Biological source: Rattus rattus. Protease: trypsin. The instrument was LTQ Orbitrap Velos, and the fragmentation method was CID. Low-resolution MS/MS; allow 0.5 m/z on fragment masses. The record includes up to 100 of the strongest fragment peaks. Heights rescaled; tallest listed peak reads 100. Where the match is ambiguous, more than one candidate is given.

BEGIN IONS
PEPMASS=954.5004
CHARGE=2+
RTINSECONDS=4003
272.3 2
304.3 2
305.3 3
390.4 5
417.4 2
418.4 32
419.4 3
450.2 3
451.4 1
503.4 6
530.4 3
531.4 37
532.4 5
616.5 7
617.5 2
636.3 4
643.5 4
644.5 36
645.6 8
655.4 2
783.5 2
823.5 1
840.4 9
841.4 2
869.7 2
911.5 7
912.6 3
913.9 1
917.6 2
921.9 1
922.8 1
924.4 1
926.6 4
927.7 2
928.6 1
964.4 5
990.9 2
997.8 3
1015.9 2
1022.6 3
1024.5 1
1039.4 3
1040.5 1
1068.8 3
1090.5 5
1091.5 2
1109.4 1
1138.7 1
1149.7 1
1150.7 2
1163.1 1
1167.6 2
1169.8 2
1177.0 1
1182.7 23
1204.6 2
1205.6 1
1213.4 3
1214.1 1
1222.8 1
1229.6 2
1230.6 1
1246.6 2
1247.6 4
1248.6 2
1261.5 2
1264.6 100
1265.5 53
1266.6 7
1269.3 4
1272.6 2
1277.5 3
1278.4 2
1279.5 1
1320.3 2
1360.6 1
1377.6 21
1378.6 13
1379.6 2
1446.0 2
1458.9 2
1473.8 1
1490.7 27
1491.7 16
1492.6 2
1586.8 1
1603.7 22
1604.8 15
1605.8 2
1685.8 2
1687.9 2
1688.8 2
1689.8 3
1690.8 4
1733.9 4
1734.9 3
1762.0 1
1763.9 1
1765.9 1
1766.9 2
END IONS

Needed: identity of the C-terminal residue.
R = arginine.

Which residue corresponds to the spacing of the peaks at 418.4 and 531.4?
Gap of 113.0 observed, consistent with residue mass 113.1 for leucine or isoleucine (L/I).

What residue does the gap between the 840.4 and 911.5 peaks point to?
Taking the difference yields 71.1, in agreement with alanine (A), residue mass 71.0.

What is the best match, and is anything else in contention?
1. [iTRAQ8plex]-LLLPQQAGFGEC[Carbamidomethyl]DR, probability 99%

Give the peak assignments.
390.4 [a1] | 418.4 [b1] | 419.4 [b1 iso1] | 450.2 [y3] | 503.4 [a2] | 531.4 [b2] | 532.4 [b2 iso1] | 616.5 [a3] | 636.3 [y5] | 644.5 [b3] | 645.6 [b3 iso1] | 783.5 [y6] | 840.4 [y7] | 841.4 [y7 iso1] | 911.5 [y8] | 912.6 [y8 iso1] | 1039.4 [y9] | 1040.5 [y9 iso1] | 1068.8 [b7] | 1167.6 [y10] | 1246.6 [y11-H2O] | 1247.6 [y11-NH3] | 1248.6 [y11-NH3 iso1] | 1264.6 [y11] | 1265.5 [y11 iso1] | 1377.6 [y12] | 1378.6 [y12 iso1] | 1490.7 [y13] | 1491.7 [y13 iso1] | 1733.9 [b13] | 1734.9 [b13 iso1]

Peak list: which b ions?
b1, b2, b3, b7 and b13.

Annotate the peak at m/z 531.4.
At m/z 531.4 the ion is b2, which denotes the first 2 residues (LL), charge 1+.

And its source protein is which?
Endonuclease domain containing 1 (Endod1, D3ZIP8, Rattus norvegicus), residues 23 to 36.

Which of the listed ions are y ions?
y3, y5, y6, y7, y8, y9, y10, y11, y12 and y13.